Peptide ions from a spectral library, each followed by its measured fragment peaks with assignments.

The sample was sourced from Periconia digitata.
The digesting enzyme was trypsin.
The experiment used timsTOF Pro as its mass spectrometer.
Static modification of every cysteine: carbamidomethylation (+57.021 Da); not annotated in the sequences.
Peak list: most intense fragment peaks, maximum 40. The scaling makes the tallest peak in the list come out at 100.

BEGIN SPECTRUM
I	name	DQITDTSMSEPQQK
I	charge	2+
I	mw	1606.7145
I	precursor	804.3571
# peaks
244.091,9 b2
357.177,17 b3
458.223,7 b4
500.279,50 y4
573.246,7 b5
611.304,6 y5-H2O
629.322,12 y5
631.258,4
657.274,3 b6-NH3
674.296,18 b6
679.298,3
716.352,38 y6
734.266,3
743.322,15 b7-H2O
761.333,13 b7
780.813,3
847.392,31 y7
874.371,7 b8-H2O
892.369,12 b8
934.421,35 y8
936.429,6
953.457,4
961.392,6 b9-H2O
979.408,5 b9
1035.479,25 y9
1072.421,4
1090.426,17 b10-H2O
1108.440,13 b10
1150.500,29 y10
1233.550,4 y11-H2O
1251.548,65 y11
1253.539,16
1364.621,47 y12
1367.668,4
1553.679,4
1563.605,5
1566.588,4
1571.688,22
1589.701,41
1607.675,100
END SPECTRUM
How sure: almost certain, 99%

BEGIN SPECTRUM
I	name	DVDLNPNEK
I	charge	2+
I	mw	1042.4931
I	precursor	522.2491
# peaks
215.099,2 b2
291.104,2
310.171,2
330.124,7 b3
341.143,6 internal PNE
374.176,2
391.195,1
397.211,3
408.207,2
422.492,3
438.155,3
443.209,2 b4
469.241,2
470.222,6 y4-NH3
487.246,33 y4
499.268,2
540.289,2
551.305,2
570.257,2
583.276,2 y5-H2O
584.269,4
601.287,17 y5
604.292,2
612.262,3
632.340,1
648.259,2
714.370,15 y6
737.336,2
747.455,2
749.367,2
760.403,2
777.404,3
794.347,2
811.373,5
816.422,5
829.398,100 y7
833.032,2
859.453,2
914.390,2
1109.470,2
END SPECTRUM
How sure: almost certain, 99%